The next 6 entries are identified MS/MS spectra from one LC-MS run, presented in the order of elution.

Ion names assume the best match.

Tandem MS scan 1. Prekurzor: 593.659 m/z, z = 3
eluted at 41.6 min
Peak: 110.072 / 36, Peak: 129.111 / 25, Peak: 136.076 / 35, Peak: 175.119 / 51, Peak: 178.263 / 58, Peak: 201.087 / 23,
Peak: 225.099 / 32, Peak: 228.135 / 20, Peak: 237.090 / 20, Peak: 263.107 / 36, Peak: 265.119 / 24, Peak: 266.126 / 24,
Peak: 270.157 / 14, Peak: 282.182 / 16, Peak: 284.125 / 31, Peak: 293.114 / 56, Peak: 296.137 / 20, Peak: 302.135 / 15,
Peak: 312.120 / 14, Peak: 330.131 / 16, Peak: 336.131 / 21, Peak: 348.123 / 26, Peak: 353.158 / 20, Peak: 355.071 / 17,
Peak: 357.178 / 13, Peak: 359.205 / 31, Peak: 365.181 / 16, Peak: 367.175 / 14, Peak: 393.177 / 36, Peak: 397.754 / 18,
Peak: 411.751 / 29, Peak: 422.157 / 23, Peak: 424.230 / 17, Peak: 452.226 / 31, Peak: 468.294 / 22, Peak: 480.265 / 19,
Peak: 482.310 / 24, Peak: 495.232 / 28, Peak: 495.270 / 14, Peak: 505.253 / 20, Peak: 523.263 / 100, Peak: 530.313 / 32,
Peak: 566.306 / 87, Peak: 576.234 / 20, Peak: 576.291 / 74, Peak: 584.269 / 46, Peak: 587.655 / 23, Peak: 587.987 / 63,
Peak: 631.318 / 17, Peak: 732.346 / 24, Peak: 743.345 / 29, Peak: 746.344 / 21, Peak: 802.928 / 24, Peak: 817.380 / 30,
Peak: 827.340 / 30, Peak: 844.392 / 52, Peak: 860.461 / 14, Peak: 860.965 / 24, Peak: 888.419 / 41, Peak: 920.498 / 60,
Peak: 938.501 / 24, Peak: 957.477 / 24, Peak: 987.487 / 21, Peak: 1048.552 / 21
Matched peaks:
imm. H: 110.072
y1: 175.119
b4(2+): 270.157
b7(2+): 411.751
b8(2+): 468.294
precursor-H2O(3+): 587.655
precursor-NH3(3+): 587.987
y7: 743.345
b15(2+): 802.928
y8: 844.392
y9: 957.477
Shortlist:
1. RRPEGIILTGGSHTER - 90%
Bonds covered: 5 of 15
Neutral mass: 1777.955 Da

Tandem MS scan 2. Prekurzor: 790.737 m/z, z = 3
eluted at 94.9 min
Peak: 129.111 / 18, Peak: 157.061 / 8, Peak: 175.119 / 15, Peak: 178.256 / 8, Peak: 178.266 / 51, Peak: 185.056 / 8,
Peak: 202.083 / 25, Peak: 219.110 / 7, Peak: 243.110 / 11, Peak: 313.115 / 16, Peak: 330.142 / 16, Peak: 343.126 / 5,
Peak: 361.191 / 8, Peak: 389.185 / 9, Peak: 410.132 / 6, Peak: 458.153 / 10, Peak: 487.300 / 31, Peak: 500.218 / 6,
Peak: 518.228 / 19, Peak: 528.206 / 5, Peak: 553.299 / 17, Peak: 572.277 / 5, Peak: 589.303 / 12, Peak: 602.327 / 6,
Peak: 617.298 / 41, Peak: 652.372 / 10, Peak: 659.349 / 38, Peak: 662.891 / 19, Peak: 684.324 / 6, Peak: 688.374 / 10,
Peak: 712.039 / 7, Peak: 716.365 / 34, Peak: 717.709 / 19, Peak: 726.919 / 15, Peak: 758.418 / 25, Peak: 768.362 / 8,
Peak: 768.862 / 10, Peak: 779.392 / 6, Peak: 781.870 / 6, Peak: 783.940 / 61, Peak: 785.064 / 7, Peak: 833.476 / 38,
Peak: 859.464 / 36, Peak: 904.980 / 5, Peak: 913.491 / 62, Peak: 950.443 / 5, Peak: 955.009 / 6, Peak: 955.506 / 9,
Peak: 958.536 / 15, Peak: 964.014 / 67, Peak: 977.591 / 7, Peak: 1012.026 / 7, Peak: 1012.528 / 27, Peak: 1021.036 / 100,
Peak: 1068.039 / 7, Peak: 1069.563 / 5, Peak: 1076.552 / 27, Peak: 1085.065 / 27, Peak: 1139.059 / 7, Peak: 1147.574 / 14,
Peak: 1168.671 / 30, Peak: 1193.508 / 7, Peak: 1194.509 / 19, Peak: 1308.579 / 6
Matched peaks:
y1: 175.119
b2-NH3: 185.056
b2: 202.083
int(NQ): 243.110
b3-NH3: 313.115
b3: 330.142
y4: 487.300
b5-NH3: 528.206
y5: 602.327
y6: 659.349
y12(2+): 662.891
y13(2+): 726.919
y7: 758.418
y14(2+): 783.940
precursor-NH3(3+): 785.064
y15(2+): 833.476
y8: 859.464
y16-NH3(2+): 904.980
y16(2+): 913.491
y17-H2O(2+): 955.009
y17-NH3(2+): 955.506
y9: 958.536
y17(2+): 964.014
y18-H2O(2+): 1012.026
y18-NH3(2+): 1012.528
y18(2+): 1021.036
y19-NH3(2+): 1076.552
y19(2+): 1085.065
y11: 1168.671
Shortlist:
1. SNQNTC[Carbamidomethyl]VNQRPLVTVGDVVNR - 99%
Bonds covered: 16 of 20
Neutral mass: 2369.189 Da

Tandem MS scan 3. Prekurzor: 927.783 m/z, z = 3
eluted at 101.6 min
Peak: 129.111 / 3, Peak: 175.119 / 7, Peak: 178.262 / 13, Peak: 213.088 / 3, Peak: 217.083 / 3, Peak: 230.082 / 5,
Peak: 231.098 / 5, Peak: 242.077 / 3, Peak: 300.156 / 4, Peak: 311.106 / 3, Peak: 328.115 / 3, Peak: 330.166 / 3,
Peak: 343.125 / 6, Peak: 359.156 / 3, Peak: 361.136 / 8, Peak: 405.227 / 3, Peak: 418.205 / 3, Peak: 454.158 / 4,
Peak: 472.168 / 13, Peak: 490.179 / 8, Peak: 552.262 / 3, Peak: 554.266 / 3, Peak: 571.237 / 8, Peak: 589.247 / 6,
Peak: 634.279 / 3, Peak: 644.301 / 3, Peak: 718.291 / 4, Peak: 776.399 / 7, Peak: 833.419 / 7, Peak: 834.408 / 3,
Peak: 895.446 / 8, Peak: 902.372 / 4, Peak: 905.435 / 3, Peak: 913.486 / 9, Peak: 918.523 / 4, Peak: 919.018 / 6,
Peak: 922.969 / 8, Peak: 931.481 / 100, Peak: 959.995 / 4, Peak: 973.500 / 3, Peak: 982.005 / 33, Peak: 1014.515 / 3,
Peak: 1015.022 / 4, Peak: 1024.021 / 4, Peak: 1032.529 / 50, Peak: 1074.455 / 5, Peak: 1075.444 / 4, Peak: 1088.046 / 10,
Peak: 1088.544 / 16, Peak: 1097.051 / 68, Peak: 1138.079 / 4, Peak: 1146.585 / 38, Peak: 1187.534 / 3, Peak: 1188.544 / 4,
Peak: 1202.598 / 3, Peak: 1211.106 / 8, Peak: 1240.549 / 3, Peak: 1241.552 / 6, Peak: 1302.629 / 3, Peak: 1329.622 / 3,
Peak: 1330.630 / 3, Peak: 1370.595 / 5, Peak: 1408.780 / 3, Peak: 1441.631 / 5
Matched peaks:
y1: 175.119
int(TE-H2O): 213.088
int(DT): 217.083
int(TE): 231.098
b3-H2O: 242.077
int(TEV): 330.166
b4-H2O: 343.125
b4: 361.136
y3: 418.205
b5-H2O: 472.168
b5: 490.179
b6-H2O: 571.237
b6: 589.247
y5: 644.301
b7: 718.291
y14(2+): 776.399
y15(2+): 833.419
b9-H2O: 902.372
y7: 913.486
y17-NH3(2+): 922.969
y17(2+): 931.481
y18-NH3(2+): 973.500
y18(2+): 982.005
y19-NH3(2+): 1024.021
y19(2+): 1032.529
y20-H2O(2+): 1088.046
y20-NH3(2+): 1088.544
y20(2+): 1097.051
y21-NH3(2+): 1138.079
y21(2+): 1146.585
y22-NH3(2+): 1202.598
y22(2+): 1211.106
Shortlist:
1. GSDTEVETTPVNGPQAVADRLPENER - 90%
Bonds covered: 12 of 25
Neutral mass: 2780.327 Da
Apparently also in the isolation window: GEILAEGDYATVSQDER (2+, m/z 926.93): b3 300.156, y5 634.279, y8 905.435, y11 1240.549

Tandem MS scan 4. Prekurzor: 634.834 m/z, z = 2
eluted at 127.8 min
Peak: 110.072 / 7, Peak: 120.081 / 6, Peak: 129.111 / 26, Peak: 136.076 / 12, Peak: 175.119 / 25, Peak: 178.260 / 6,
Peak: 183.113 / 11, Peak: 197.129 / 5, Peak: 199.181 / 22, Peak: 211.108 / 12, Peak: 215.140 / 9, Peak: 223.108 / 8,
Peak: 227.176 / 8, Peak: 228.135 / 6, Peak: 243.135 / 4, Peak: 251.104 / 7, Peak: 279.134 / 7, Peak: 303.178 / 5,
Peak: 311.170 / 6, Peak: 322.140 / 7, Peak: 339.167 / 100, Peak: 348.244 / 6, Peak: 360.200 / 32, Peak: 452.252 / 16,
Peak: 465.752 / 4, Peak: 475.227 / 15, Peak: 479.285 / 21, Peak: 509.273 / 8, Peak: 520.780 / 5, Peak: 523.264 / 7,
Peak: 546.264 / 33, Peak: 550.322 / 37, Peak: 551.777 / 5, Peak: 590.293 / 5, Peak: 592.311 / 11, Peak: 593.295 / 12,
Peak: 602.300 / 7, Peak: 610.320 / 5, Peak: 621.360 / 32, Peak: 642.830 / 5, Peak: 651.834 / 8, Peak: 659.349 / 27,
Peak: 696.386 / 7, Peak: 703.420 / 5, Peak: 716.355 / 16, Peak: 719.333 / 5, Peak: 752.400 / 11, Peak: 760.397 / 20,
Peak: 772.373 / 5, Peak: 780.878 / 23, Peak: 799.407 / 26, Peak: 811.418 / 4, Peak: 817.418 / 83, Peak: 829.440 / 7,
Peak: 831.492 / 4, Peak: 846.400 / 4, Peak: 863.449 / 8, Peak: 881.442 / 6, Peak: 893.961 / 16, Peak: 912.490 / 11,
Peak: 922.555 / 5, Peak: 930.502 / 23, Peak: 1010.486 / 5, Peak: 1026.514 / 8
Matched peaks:
y1: 175.119
a2: 183.113
int(TL-H2O): 197.129
b2: 211.108
int(TL): 215.140
int(VQ): 228.135
y2: 303.178
a3: 311.170
b3-NH3: 322.140
b3: 339.167
y3: 360.200
b4: 452.252
y9(2+): 465.752
y4: 475.227
b5: 509.273
y10-H2O(2+): 520.780
y5: 546.264
b6-H2O: 592.311
b6-NH3: 593.295
b6: 610.320
y6: 659.349
y7: 760.397
y8-H2O: 799.407
y8: 817.418
y9-H2O: 912.490
y9: 930.502
Shortlist:
1. [Gln->pyro-Glu]-QVQLGTLADGQR - 99%
Bonds covered: 10 of 11
Neutral mass: 1267.653 Da

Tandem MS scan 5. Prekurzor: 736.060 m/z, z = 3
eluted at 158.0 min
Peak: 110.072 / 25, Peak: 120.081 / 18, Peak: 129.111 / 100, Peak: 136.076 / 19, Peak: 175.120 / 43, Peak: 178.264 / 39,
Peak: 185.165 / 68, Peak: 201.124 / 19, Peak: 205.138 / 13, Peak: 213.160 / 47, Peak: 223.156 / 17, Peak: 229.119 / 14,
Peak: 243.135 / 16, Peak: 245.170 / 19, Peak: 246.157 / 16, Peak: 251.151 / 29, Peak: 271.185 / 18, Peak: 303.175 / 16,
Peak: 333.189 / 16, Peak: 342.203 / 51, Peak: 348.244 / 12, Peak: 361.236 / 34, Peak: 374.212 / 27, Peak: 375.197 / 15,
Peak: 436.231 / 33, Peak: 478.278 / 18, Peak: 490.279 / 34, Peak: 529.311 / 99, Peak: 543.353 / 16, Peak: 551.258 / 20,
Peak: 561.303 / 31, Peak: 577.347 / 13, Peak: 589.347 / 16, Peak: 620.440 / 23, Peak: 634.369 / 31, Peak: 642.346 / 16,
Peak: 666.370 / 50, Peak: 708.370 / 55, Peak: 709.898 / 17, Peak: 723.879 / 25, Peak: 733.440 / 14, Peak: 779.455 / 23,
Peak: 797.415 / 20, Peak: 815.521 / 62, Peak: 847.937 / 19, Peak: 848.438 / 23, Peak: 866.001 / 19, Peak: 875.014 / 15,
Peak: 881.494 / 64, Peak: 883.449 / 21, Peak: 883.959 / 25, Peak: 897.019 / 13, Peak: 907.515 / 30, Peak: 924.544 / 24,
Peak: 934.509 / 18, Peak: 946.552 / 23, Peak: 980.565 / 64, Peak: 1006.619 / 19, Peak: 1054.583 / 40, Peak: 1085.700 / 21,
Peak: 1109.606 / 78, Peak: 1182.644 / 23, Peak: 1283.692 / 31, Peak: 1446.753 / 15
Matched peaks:
imm. H: 110.072
imm. F: 120.081
imm. Y: 136.076
y1: 175.120
a2: 185.165
b2: 213.160
y3: 333.189
b3: 342.203
y5: 529.311
y11(2+): 642.346
y6: 666.370
y12(2+): 723.879
y7: 779.455
y13(2+): 797.415
y14(2+): 847.937
y14(2+)+i: 848.438
y15(2+): 883.449
y8: 907.515
y9: 1054.583
y10: 1182.644
y11: 1283.692
y12: 1446.753
Shortlist:
1. VLEVATFYTQFQLHPVGTR - 99%
Bonds covered: 15 of 18
Neutral mass: 2205.158 Da

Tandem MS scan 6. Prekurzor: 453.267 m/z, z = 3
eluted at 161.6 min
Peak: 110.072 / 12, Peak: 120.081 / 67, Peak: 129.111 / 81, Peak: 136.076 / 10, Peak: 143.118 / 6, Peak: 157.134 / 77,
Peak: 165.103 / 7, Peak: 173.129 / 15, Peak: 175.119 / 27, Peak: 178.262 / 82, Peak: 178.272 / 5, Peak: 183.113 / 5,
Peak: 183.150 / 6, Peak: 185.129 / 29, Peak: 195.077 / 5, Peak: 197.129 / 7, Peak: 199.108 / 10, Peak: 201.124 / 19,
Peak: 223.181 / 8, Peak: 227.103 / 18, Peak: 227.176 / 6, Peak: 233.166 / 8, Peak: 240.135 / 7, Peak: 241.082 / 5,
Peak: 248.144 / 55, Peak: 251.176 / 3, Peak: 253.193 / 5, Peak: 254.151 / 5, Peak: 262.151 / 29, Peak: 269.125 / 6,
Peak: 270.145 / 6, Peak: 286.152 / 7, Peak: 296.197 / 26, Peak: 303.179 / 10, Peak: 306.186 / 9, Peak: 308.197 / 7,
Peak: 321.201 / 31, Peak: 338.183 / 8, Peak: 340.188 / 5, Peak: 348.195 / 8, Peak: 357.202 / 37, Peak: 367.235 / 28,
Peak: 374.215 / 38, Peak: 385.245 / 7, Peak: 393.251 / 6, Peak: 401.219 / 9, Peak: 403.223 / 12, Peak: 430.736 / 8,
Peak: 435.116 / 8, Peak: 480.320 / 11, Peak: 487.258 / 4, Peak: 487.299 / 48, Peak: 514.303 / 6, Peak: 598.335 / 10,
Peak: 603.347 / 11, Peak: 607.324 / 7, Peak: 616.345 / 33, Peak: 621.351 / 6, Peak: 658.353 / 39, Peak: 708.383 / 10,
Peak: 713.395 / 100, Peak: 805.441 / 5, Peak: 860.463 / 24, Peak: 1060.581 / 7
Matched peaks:
imm. F: 120.081
a2: 157.134
int(LS-CO): 173.129
y1: 175.119
int(LS-H2O): 183.113
b2: 185.129
int(PE-CO): 199.108
int(LS): 201.124
int(PE): 227.103
int(IL): 227.176
y2-NH3: 286.152
y2: 303.179
int(PEI): 340.188
y6-H2O(2+): 348.195
y6(2+): 357.202
b4-H2O: 367.235
y3: 374.215
b4: 385.245
y7(2+): 430.736
b5-H2O: 480.320
int(IFPE): 487.258
y4: 487.299
y5-H2O: 598.335
y5: 616.345
y6: 713.395
y7: 860.463
y9: 1060.581
Shortlist:
1. AILSIFPEIAQR - 99%
Bonds covered: 10 of 11
Neutral mass: 1356.779 Da

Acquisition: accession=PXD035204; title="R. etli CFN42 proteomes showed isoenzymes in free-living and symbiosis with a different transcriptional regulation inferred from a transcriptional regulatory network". The origin of the sample is Rhizobium etli CFN 42. Sample conditions: strain: CFN42; material: free-living cells; setting: free-living culture; time: 6 h growth; medium: minimal medium with ammonium chloride and succinate. The sample was digested using trypsin. Mass spectrometer LTQ, fragmentation HCD.